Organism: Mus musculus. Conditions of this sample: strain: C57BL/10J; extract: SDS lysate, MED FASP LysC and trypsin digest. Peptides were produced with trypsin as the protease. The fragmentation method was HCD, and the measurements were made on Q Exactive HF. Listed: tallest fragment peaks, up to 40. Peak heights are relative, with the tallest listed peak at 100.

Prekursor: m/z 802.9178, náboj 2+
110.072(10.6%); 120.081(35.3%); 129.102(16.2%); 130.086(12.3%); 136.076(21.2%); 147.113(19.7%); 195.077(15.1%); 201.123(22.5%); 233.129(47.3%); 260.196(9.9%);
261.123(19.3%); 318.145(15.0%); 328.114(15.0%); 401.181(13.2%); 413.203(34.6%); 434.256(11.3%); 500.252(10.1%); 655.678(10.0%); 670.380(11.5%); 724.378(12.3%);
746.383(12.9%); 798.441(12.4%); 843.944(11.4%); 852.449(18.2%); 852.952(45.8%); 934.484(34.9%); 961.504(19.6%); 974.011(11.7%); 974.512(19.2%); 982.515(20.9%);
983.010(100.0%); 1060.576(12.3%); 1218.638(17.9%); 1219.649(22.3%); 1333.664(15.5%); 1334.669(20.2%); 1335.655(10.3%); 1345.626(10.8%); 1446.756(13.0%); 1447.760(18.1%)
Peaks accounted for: 147.113 [y1], 260.196 [y2], 974.512 [y9], 746.383 [y14^2+], 1345.626 [b13], 129.102 [y1-H2O], 130.086 [y1-NH3], 120.081 [Imm-F]
Potential peptides:
1. (ac)-AAFADLDLRAGSDLK, 70%
2. something unlisted, 30%
Observed mass: 1603.821 Da